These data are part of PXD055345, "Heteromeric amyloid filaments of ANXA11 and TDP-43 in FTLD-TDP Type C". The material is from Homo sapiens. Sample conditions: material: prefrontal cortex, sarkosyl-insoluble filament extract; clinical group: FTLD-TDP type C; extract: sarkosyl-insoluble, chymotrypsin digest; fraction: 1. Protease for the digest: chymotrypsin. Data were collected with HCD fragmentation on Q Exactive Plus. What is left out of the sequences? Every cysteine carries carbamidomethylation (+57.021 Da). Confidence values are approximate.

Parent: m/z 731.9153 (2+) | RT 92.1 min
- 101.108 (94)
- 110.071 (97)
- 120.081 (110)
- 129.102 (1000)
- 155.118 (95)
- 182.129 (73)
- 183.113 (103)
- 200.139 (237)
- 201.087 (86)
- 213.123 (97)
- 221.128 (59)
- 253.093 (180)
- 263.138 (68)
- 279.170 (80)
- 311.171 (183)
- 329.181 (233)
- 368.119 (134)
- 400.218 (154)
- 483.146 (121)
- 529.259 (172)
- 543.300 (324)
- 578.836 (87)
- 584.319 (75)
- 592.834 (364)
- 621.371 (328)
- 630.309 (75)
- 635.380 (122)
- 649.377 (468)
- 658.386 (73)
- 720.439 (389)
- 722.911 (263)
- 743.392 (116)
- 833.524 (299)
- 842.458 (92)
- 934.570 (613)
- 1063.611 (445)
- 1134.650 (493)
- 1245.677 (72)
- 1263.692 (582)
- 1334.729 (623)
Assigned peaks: 1334.73 (y12), 934.57 (y8), 1263.69 (y11), 1134.65 (y10), 649.38 (b12^2), 1063.61 (y9), 720.44 (y6), 592.83 (b11^2), 621.37 (y5), 543.30 (b10^2), 833.52 (y7), 722.91 (precursor-18^2), 200.14 (b2), 329.18 (b3), 311.17 (b3-18), 529.26 (b5), 400.22 (b4), 743.39 (b7), 120.08 (immonium F), 183.11 (b2-17), 101.11 (a1), 842.46 (b8), 201.09 (AE internal), 279.17 (y2), 630.31 (b6), 584.32 (b11-17^2), 182.13 (b2-18), 1245.68 (y11-18)
Suggested sequence: KAEAETLVSRVLF - 0.99
PTMs: none; Chemical formula: C66H111N17O20; Monoisotopic mass: 1461.8191 Da; Intensity explained: 77%; Backbone bonds with an ion: 11 of 12; Protein: Choline dehydrogenase, mitochondrial (CHDH, Q8NE62); Order not shown by the fragments: S9-R10